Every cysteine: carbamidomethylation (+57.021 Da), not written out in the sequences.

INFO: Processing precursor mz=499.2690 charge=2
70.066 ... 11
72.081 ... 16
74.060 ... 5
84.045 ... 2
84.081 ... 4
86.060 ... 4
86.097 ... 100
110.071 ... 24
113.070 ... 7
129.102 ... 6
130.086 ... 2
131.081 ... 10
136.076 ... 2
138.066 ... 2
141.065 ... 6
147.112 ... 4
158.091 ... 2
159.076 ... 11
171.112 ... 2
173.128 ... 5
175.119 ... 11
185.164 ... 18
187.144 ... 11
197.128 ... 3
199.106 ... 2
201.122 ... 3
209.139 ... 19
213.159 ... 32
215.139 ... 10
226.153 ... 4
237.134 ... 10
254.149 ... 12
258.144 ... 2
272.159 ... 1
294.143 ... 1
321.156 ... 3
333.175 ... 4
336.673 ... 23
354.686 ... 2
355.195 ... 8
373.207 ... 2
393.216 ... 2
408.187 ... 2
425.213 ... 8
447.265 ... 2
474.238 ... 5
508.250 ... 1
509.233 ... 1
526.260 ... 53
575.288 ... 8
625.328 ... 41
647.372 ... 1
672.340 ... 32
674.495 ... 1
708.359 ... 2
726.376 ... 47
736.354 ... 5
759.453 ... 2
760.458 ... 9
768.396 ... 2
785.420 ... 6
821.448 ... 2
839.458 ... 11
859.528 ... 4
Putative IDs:
  GTLTVTSYR, 99%
Molecular formula: C43H72N12O15; Precursor mass error: -0.6 ppm; Share of listed intensity explained: 60%; Cleavages seen: 6 of 8; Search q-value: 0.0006; Source protein: Phosphatidylinositol-3,5-bisphosphate 3-phosphatase MTMR2 (Mtmr2, Q9Z2D1); Protein positions: 103-111; Organism: Mus musculus; Measured neutral mass: 996.523 Da
What each peak is:
* 72.081 = imm V
* 74.060 = imm T
* 86.097 = imm L/I
* 131.081 = a(2)
* 136.076 = imm Y
* 141.065 = b(2)-H2O
* 158.091 = y(1)-NH3
* 159.076 = b(2)
* 173.128 = int(TV-CO)
* 175.119 = y(1)
* 187.144 = int(TL-CO)
* 197.128 = int(TL-H2O)
* 201.122 = int(TV)
* 215.139 = int(TL)
* 254.149 = b(3)-H2O
* 272.159 = b(3)
* 321.156 = y(2)-NH3
* 354.686 = y(6)-H2O++
* 355.195 = b(4)-H2O
* 373.207 = b(4)
* 408.187 = y(3)-NH3
* 425.213 = y(3)
* 508.250 = y(4)-H2O
* 509.233 = y(4)-NH3
* 526.260 = y(4)
* 625.328 = y(5)
* 708.359 = y(6)-H2O
* 726.376 = y(6)
* 821.448 = y(7)-H2O
* 839.458 = y(7)
Probable co-eluting peptide: VLLPTGNQR/2 at m/z 499.29, with b(2) 213.159, y(4) 474.238, y(5) 575.288, y(6) 672.340, y(7) 785.420

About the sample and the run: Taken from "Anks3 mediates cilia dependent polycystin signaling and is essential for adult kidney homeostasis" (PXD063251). The sample is from Mus musculus. Experimental condition: strain: Pkd1 flox/flox; Pax8rtTA; TetOCre; material: primary kidney cell culture; extract: anti-Anks3 immunoprecipitate, 75 kDa gel band. Protein cleavage by trypsin. Measurements were performed with Q Exactive Plus as the instrument.